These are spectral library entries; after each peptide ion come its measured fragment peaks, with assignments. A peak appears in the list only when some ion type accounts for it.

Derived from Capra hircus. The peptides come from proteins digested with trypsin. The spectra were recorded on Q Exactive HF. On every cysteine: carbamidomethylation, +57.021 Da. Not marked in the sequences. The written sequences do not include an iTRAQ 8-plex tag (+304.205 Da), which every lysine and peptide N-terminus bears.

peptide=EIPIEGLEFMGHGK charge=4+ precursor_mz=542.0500
[102.055]=15 (imm(E)),
[110.072]=30 (imm(H)),
[305.209]=12 (intact tag),
[323.203]=12 (y3++),
[351.712]=7 (y4++),
[434.250]=100 (b1),
[451.312]=14 (y1),
[508.334]=45 (y2),
[519.341]=10 (a2),
[547.336]=63 (b2),
[645.391]=6 (y3),
[702.414]=14 (y4),
[833.445]=7 (y5)
Chance of being right: 99%

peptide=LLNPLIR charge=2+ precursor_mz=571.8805
[158.093]=15 (y1-NH3),
[175.119]=99 (y1),
[183.149]=14 (PL-CO internal),
[211.145]=22 (PL internal),
[271.177]=19 (y2-NH3),
[305.210]=24 (intact tag),
[325.188]=17 (LNP internal),
[418.293]=71 (b1),
[481.313]=51 (y4-NH3),
[498.340]=58 (y4),
[531.374]=32 (b2),
[595.356]=21 (y5-NH3),
[612.381]=43 (y5),
[645.419]=100 (b3),
[725.467]=68 (y6),
[855.552]=17 (b5)
Chance of being right: 95%